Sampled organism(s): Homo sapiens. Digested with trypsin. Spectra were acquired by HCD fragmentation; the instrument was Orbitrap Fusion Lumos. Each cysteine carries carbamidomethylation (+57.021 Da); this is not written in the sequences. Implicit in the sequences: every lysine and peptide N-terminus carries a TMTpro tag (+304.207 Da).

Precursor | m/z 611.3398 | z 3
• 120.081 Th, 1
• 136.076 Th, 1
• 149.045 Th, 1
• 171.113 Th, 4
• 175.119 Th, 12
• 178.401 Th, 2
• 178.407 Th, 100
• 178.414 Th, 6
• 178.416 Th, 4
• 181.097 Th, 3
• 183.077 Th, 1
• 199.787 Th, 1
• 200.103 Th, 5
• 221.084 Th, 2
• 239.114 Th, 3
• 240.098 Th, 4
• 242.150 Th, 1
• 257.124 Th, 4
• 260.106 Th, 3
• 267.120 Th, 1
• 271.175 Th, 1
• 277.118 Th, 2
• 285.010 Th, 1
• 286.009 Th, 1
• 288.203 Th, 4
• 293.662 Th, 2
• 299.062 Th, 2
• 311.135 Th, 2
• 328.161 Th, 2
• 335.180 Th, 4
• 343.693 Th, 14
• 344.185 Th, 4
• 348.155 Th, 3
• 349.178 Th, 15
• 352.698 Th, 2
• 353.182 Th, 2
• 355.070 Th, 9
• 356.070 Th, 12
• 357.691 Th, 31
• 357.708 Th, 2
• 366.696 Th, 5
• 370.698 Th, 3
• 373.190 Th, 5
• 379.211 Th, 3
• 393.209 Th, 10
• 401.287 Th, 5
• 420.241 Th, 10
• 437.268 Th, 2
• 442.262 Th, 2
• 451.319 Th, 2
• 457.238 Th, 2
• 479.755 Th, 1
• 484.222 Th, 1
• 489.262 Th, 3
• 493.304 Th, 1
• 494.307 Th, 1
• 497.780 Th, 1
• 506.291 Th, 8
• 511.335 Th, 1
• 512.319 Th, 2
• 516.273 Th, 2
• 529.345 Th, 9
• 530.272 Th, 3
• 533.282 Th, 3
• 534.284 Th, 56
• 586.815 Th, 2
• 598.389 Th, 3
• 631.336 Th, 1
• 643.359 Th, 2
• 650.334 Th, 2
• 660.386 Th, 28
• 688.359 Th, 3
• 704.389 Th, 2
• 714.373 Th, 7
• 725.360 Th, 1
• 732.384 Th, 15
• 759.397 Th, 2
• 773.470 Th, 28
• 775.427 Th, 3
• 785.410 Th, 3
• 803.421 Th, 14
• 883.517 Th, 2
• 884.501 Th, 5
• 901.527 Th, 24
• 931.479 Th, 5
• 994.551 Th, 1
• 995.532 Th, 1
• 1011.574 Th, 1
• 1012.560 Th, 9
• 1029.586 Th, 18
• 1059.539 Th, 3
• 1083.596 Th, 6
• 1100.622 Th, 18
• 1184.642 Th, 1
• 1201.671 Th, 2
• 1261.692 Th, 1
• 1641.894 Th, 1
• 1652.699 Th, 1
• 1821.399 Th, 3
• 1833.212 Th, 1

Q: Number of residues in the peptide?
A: Peptide length = 13 residues.

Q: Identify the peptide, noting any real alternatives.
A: DNPTAQQIMQLLR (confident)

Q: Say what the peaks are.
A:
175.119 y(1)
200.103 internal-AQ
242.150 internal-QI
257.124 internal-QQ
260.106 internal-MQ
271.175 y(2)-NH3
288.203 y(2)
328.161 internal-AQQ
373.190 internal-QIM
401.287 y(3)
420.241 b(1)
506.291 a(2)
511.335 y(4)-H2O
512.319 y(4)-NH3
516.273 b(2)-H2O
529.345 y(4)
534.284 b(2)
631.336 b(3)
643.359 y(5)-NH3
660.386 y(5)
704.389 a(4)
714.373 b(4)-H2O
732.384 b(4)
773.470 y(6)
775.427 a(5)
785.410 b(5)-H2O
803.421 b(5)
884.501 y(7)-NH3
901.527 y(7)
931.479 b(6)
1012.560 y(8)-NH3
1029.586 y(8)
1059.539 b(7)
1083.596 y(9)-NH3
1100.622 y(9)
1184.642 y(10)-NH3
1201.671 y(10)

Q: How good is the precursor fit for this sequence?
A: By calculation the m/z is 611.3388, which means an error of +1.6 ppm.

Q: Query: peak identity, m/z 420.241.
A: m/z: 420.241 | Ion: b(1) | Description: the first residue (D), charge 1+

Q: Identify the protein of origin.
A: Golgin subfamily A member 2 (GOLGA2, Q08379), residues 956 to 968.